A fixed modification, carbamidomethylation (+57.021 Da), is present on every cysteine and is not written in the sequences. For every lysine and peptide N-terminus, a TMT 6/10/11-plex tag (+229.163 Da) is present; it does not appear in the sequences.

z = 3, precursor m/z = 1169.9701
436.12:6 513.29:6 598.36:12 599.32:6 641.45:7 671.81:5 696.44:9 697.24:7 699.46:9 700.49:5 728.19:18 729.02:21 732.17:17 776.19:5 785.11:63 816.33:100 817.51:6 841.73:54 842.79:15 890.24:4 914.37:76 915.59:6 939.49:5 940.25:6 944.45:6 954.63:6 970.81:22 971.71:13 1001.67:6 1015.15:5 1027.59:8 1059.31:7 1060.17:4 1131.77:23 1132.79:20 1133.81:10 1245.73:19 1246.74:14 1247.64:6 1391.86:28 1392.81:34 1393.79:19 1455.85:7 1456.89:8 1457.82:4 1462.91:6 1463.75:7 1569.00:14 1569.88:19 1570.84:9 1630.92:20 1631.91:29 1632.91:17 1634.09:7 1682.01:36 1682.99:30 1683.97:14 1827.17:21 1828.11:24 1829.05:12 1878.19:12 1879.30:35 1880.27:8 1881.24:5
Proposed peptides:
1. IAVQSSEGDEPLLLPVPAAPYPSTFTPVQVR, probability 99%
Precursor error: +0.6 ppm; Share of listed intensity explained: 64%; Backbone bonds with an ion: 13 of 30; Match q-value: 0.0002; Source protein: DUF4139 domain-containing protein (PAPYR_3063, A0ABQ8UQN0); Measured neutral mass: 3506.888 Da
Ion assignments:
598.36	y_5
599.32	y_5 isotope
641.45	b_4
696.44	y_12++
699.46	y_6
700.49	y_6 isotope
732.17	y_13++
785.11	b_13++
816.33	y_15++
841.73	b_14++
890.24	b_15++
914.37	y_17++
939.49	b_16++
970.81	y_18++
1001.67	b_8
1059.31	b_19++
1131.77	y_10
1132.79	y_10 isotope
1245.73	b_10
1246.74	b_10 isotope
1391.86	y_12
1455.85	b_12
1462.91	y_13
1569.00	b_13
1630.92	y_15
1682.01	b_14
1682.99	b_14 isotope
1827.17	y_17
1828.11	y_17 isotope
1878.19	b_16

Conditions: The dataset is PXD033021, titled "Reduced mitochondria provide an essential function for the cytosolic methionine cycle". The sample was sourced from Paratrimastix pyriformis. The sample: material: cells; tmt channels: differential centrifugation subcellular fractions (LOPIT). Enzymatic digestion was performed using trypsin. Data were collected with CID fragmentation on Orbitrap Fusion. The fragment scans are low resolution (about ±0.5 m/z).